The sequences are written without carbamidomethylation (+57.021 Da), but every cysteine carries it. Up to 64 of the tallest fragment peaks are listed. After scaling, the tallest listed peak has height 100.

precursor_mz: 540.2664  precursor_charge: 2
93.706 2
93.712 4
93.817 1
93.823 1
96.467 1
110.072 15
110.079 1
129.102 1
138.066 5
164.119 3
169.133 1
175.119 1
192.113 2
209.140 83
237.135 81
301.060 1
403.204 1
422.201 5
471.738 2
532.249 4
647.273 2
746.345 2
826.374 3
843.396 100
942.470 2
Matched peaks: [(175.119, "y1"), (403.204, "y3"), (532.249, "y4"), (647.273, "y5"), (746.345, "y6"), (843.396, "y7"), (422.201, "y7++"), (942.470, "y8"), (471.738, "y8++"), (237.135, "b2"), (826.374, "y7-NH3"), (209.140, "a2"), (110.072, "H immonium")]
Sequence: HVPVDENNR, probability 99%
Modified residues: none
Molecular formula: C44H70N16O16
Mass error: +2.5 ppm
Protein: sphinganine-1-phosphate aldolase (WBGene00090305, A0A2A6BR12)
Residues: 693-701
Taxon: Pristionchus pacificus
Neutral mass: 1078.518 Da
Stretches of unproven order: none

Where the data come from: Organisms in this study: Caenorhabditis briggsae and Pristionchus pacificus. Conditions of this sample: material: whole animals (gravid adults); genotype: wild type; treatment: IgG control (rabbit IgG); time: adult; extract: immunoprecipitation. Proteins were digested with trypsin. Setup: Q Exactive Plus, HCD.